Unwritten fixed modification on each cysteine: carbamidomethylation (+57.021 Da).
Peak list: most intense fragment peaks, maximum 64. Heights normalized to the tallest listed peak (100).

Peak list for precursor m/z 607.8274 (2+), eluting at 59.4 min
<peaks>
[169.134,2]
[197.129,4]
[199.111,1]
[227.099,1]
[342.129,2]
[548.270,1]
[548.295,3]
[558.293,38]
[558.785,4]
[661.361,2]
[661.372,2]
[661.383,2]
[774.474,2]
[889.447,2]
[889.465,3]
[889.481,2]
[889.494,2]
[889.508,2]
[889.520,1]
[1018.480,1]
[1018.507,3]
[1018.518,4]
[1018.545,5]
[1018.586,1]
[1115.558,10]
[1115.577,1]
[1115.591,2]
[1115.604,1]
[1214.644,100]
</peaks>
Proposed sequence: VPEDLIEIMR
ID confidence: 0.99
Elemental formula: C53H91N13O17S; Monoisotopic mass: 1213.6377 Da; Error: +2.1 ppm; Matched intensity: 76%; Taxon: Gossypium hirsutum; Neutral mass: 1213.640 Da; Stretches of unproven order: D4-L5, I6-R10
Matched peaks: 169.134 is a2 | 197.129 is b2 | 342.129 is int(PED) | 558.293 is y9(2+) | 661.372 is y5 | 889.481 is y7 | 1018.518 is y8 | 1115.577 is y9 | 1214.644 is precursor

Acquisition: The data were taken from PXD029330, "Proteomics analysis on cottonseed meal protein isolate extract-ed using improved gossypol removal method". The sample was taken from Gossypium hirsutum. Conditions of this sample: material: cottonseed meal protein isolate; treatment: gossypol removal (phosphoric acid in ethanol). The proteins underwent trypsin digestion. The peptides were measured on TripleTOF 6600.